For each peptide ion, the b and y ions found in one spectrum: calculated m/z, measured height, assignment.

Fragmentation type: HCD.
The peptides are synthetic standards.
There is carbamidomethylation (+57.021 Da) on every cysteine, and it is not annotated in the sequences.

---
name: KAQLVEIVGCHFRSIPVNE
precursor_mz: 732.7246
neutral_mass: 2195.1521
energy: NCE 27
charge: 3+
Mz: [110.07, 148.06, 200.14, 262.10, 328.20, 361.17, 441.28, 458.22, 540.35, 549.79, 618.33, 629.80, 658.31, 669.39, 691.87, 707.85, 764.39, 769.92, 782.48, 813.43, 814.44, 828.91, 869.97, 878.45, 881.55, 918.50, 934.99, 938.57, 961.51, 968.04, 999.02, 1025.06, 1034.54, 1098.57, 1315.62]
rel_int: [6.4, 23.4, 5.3, 62.7, 4.3, 2.1, 7.4, 68.1, 9.6, 4.3, 6.4, 1.1, 3.2, 10.6, 3.2, 2.1, 3.2, 6.4, 11.7, 16.0, 8.5, 4.3, 100.0, 6.4, 6.4, 10.6, 6.4, 3.2, 10.6, 47.9, 7.4, 10.6, 10.6, 6.4, 3.2]
annotation: ["immonium H", "y1", "b2", "y2", "b3", "y3", "b4", "y4", "b5", "y9^2", "b11^2", "y10^2", "y11^2", "b6", "b12^2", "y12^2", "y13^2", "b13^2", "b7", "b14^2", "y7", "y14^2", "b15^2", "y15^2", "b8", "b16^2", "y16^2", "b9", "y8", "b17^2", "y17^2", "b18^2", "y18^2", "y9", "y11"]

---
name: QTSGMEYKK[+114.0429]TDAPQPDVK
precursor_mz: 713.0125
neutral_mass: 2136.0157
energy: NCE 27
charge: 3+
Mz: [147.11, 230.11, 246.18, 342.19, 458.26, 670.86, 683.37, 752.39, 754.41, 816.92, 869.44, 882.44, 910.95, 954.46, 970.48, 1004.99, 1212.62]
rel_int: [30.0, 33.0, 84.0, 15.0, 69.0, 23.0, 80.0, 45.0, 57.0, 32.0, 46.0, 21.0, 30.0, 100.0, 36.0, 29.0, 14.0]
annotation: ["y1", "b2", "y2", "y6^2", "y4", "y11^2", "y6", "y12^2", "y7", "y13^2", "y8", "y14^2", "y15^2", "y16^2", "y9", "y17^2", "y10"]

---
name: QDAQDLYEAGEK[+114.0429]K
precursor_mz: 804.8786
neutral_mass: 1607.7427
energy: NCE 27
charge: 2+
Mz: [147.11, 244.09, 315.13, 389.25, 443.19, 518.29, 558.22, 575.31, 646.35, 671.30, 683.34, 775.39, 938.46, 963.41, 1051.54, 1166.57, 1294.63, 1365.66, 1480.69]
rel_int: [12.0, 28.0, 44.0, 35.0, 9.0, 8.0, 10.0, 48.0, 61.0, 7.0, 9.0, 64.0, 100.0, 4.0, 48.0, 62.0, 20.0, 18.0, 5.0]
annotation: ["y1", "b2", "b3", "y2", "b4", "y3", "b5", "y4", "y5", "b6", "y11^2", "y6", "y7", "b8", "y8", "y9", "y10", "y11", "y12"]

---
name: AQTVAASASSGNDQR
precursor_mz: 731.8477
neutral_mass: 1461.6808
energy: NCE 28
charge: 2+
Mz: [175.12, 200.10, 301.15, 303.18, 400.22, 418.20, 471.26, 532.25, 542.29, 581.78, 589.27, 629.33, 632.30, 676.30, 696.33, 700.36, 763.33, 787.39, 834.37, 921.40, 992.44, 1063.48, 1162.54, 1263.59]
rel_int: [5.0, 47.0, 39.0, 33.0, 12.0, 3.0, 12.0, 6.0, 7.0, 2.0, 17.0, 4.0, 4.0, 25.0, 1.0, 4.0, 58.0, 2.0, 43.0, 84.0, 78.0, 100.0, 23.0, 29.0]
annotation: ["y1", "b2", "b3", "y2", "b4", "y3", "b5", "y4", "b6", "y12^2", "y5", "b7", "y13^2", "y6", "y14^2", "b8", "y7", "b9", "y8", "y9", "y10", "y11", "y12", "y13"]

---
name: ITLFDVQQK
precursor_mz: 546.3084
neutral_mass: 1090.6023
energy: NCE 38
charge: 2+
Mz: [147.11, 215.14, 275.17, 403.23, 502.30, 617.33, 764.39, 877.48, 978.53]
rel_int: [84.7, 100.0, 32.9, 20.0, 50.6, 52.9, 63.5, 35.3, 22.4]
annotation: ["y1", "b2", "y2", "y3", "y4", "y5", "y6", "y7", "y8"]

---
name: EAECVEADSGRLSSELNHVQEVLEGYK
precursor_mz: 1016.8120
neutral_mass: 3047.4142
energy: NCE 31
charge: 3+
Mz: [147.11, 201.09, 310.18, 330.13, 367.20, 490.16, 496.24, 589.23, 601.31, 609.32, 658.34, 708.39, 714.88, 718.27, 822.92, 837.44, 866.43, 965.49, 992.94, 1029.53, 1042.47, 1064.56, 1073.05, 1106.50, 1130.56, 1166.08, 1171.02, 1201.62, 1220.56, 1230.60, 1280.14, 1315.66, 1360.15, 1424.67]
rel_int: [42.1, 26.3, 21.1, 21.1, 79.0, 26.3, 39.5, 18.4, 42.1, 39.5, 18.4, 29.0, 5.3, 5.3, 5.3, 23.7, 5.3, 86.9, 42.1, 7.9, 31.6, 76.3, 63.1, 15.8, 31.6, 44.7, 21.1, 23.7, 21.1, 100.0, 52.6, 29.0, 31.6, 7.9]
annotation: ["y1", "b2", "y2", "b3", "y3", "b4", "y4", "b5", "y10^2", "y5", "y11^2", "y6", "y12^2", "b6", "y14^2", "y7", "y15^2", "y8", "b18^2", "y18^2", "b19^2", "y9", "y19^2", "b20^2", "y20^2", "y21^2", "b21^2", "y10", "b22^2", "y22^2", "y23^2", "y11", "y24^2", "y25^2"]

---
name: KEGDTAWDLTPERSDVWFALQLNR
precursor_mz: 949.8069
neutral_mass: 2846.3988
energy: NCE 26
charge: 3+
Mz: [175.12, 258.14, 430.19, 602.28, 714.43, 750.36, 752.90, 788.36, 793.88, 851.39, 861.49, 865.95, 900.92, 903.38, 916.48, 973.02, 993.96, 1030.53, 1123.57, 1146.64, 1159.09, 1209.61, 1295.64, 1360.16]
rel_int: [26.3, 10.5, 26.3, 10.5, 10.5, 10.5, 15.8, 21.1, 10.5, 42.1, 10.5, 36.8, 10.5, 47.4, 31.6, 100.0, 10.5, 42.1, 52.6, 15.8, 21.1, 36.8, 31.6, 36.8]
annotation: ["y1", "b2", "b4", "b6", "y6", "b13^2", "y12^2", "b7", "b14^2", "b15^2", "y7", "y14^2", "b16^2", "b8", "y15^2", "y16^2", "b17^2", "y17^2", "y18^2", "y9", "y19^2", "y20^2", "y22^2", "y23^2"]

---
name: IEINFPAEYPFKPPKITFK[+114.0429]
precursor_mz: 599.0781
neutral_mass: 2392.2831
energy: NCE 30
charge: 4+
Mz: [243.13, 261.16, 356.22, 408.22, 470.26, 472.78, 509.27, 536.83, 592.99, 617.33, 622.36, 642.02, 658.89, 740.42, 785.42, 804.94, 840.46, 847.50, 886.47, 888.99, 914.46, 944.56, 962.52, 1019.54, 1072.65, 1219.72, 1316.77]
rel_int: [86.0, 20.0, 8.0, 10.0, 11.0, 17.0, 8.0, 3.0, 35.0, 27.0, 2.0, 8.0, 36.0, 20.0, 4.0, 10.0, 23.0, 5.0, 2.0, 100.0, 6.0, 48.0, 21.0, 15.0, 4.0, 2.0, 8.0]
annotation: ["b2", "y1", "b3", "y2", "b4", "y7^2", "y3", "y8^2", "y14^3", "b5", "y4", "y15^3", "y10^2", "y11^2", "b7", "y12^2", "y13^2", "y6", "b15^2", "y14^2", "b8", "y7", "y15^2", "y16^2", "y8", "y9", "y10"]

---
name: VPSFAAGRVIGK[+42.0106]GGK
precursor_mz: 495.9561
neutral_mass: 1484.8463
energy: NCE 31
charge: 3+
Mz: [147.11, 197.13, 204.13, 261.16, 457.28, 488.28, 492.80, 528.32, 601.37, 601.85, 645.37, 693.90, 913.56, 984.59, 1055.63]
rel_int: [3.0, 4.0, 3.0, 5.0, 4.0, 6.0, 10.0, 26.0, 2.0, 44.0, 100.0, 38.0, 2.0, 3.0, 3.0]
annotation: ["y1", "b2", "y2", "y3", "y9^2", "y5", "y10^2", "y11^2", "y6", "y12^2", "y13^2", "y14^2", "y9", "y10", "y11"]

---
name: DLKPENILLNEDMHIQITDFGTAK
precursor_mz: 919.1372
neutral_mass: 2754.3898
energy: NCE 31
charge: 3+
Mz: [147.11, 218.15, 229.12, 319.20, 376.22, 523.29, 547.30, 583.31, 615.83, 638.31, 681.35, 738.86, 739.36, 763.38, 810.44, 831.91, 852.45, 860.40, 888.45, 916.95, 923.52, 973.49, 980.50, 1009.02, 1030.03, 1036.60, 1059.55, 1087.05, 1093.59, 1117.06, 1151.57, 1190.60, 1200.10, 1230.65, 1361.69, 1394.72, 1476.72, 1525.76, 1605.76, 1719.80, 1832.88, 1945.97]
rel_int: [40.7, 29.6, 12.3, 22.2, 35.8, 100.0, 3.7, 6.2, 22.2, 23.5, 19.8, 6.2, 53.1, 3.7, 16.1, 12.3, 39.5, 22.2, 9.9, 21.0, 13.6, 34.6, 71.6, 3.7, 12.3, 8.6, 4.9, 13.6, 56.8, 4.9, 8.6, 4.9, 81.5, 32.1, 14.8, 8.6, 11.1, 8.6, 13.6, 18.5, 14.8, 9.9]
annotation: ["y1", "y2", "b2", "y3", "y4", "y5", "y10^2", "b5", "y11^2", "y6", "y12^2", "y13^2", "y7", "b13^2", "b7", "b14^2", "y8", "y15^2", "b15^2", "y16^2", "b8", "y17^2", "y9", "b17^2", "y18^2", "b9", "b18^2", "y19^2", "y10", "b19^2", "y20^2", "b20^2", "y21^2", "y11", "y12", "b12", "y13", "b13", "y14", "y15", "y16", "y17"]

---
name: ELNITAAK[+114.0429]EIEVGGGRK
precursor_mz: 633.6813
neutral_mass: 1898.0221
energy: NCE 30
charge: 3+
Mz: [147.11, 237.64, 243.13, 287.18, 351.70, 357.18, 360.24, 408.24, 417.26, 470.26, 474.28, 571.31, 573.35, 593.83, 599.33, 629.35, 642.35, 664.87, 702.39, 713.38, 715.39, 771.93, 815.47, 828.96, 885.50, 944.52, 955.52, 1084.56, 1186.65, 1257.69, 1328.73, 1429.78]
rel_int: [4.0, 2.0, 14.0, 5.0, 2.0, 18.0, 1.0, 2.0, 5.0, 3.0, 38.0, 2.0, 24.0, 12.0, 2.0, 25.0, 3.0, 34.0, 27.0, 4.0, 100.0, 26.0, 14.0, 43.0, 2.0, 15.0, 1.0, 2.0, 3.0, 2.0, 2.0, 2.0]
annotation: ["y1", "y5^2", "b2", "y6^2", "y7^2", "b3", "y3", "y8^2", "y4", "b4", "y5", "b5", "y6", "y10^2", "b10^2", "y11^2", "b6", "y12^2", "y7", "b7", "y13^2", "y14^2", "y8", "y15^2", "y16^2", "y9", "b8", "b9", "y10", "y11", "y12", "y13"]

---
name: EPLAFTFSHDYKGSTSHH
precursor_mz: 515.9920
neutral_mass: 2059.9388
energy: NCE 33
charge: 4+
Mz: [156.08, 209.09, 227.10, 293.14, 313.14, 377.19, 380.17, 390.18, 419.19, 458.72, 468.21, 481.22, 501.89, 516.23, 550.91, 568.25, 574.59, 584.76, 612.29, 625.27, 628.28, 701.81, 752.33, 825.87, 861.39, 916.43, 1031.45, 1168.51]
rel_int: [100.0, 50.0, 1.0, 6.0, 3.0, 8.0, 4.0, 2.0, 4.0, 22.0, 10.0, 5.0, 17.0, 8.0, 18.0, 6.0, 9.0, 22.0, 2.0, 39.0, 42.0, 46.0, 55.0, 14.0, 8.0, 7.0, 10.0, 2.0]
annotation: ["y1", "y6^3", "b2", "y2", "y6^2", "y7^2", "y3", "y10^3", "y11^3", "y8^2", "y12^3", "y4", "y13^3", "y9^2", "y14^3", "y5", "y15^3", "y10^2", "y16^3", "y6", "y11^2", "y12^2", "y13^2", "y14^2", "y15^2", "y8", "y9", "y10"]